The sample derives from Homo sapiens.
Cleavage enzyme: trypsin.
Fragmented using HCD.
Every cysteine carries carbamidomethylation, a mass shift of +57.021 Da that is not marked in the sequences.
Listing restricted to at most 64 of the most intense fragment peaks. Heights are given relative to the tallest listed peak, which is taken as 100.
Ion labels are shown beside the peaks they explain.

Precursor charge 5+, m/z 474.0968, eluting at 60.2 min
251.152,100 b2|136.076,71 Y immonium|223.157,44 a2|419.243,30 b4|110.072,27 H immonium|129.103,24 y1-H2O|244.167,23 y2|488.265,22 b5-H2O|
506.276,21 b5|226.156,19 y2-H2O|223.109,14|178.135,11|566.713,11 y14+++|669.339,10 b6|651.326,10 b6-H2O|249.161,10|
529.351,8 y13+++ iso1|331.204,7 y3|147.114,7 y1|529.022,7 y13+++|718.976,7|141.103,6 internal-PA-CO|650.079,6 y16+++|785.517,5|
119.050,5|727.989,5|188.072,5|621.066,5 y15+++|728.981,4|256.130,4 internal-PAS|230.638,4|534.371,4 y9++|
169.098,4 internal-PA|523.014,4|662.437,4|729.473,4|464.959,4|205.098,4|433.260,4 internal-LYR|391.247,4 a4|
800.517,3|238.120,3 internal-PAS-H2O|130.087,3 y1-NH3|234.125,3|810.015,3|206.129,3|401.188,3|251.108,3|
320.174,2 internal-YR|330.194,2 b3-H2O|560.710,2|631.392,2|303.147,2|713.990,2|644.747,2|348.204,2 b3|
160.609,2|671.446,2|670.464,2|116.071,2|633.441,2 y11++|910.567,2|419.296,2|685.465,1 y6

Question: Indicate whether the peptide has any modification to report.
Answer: The answer is no.

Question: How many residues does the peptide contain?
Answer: 20 residues long.

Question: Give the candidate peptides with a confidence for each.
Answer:
* HLPASYLYRVVLLRLKLSPK, 99%

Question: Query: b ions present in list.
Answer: b2, b3, b4, b5 and b6.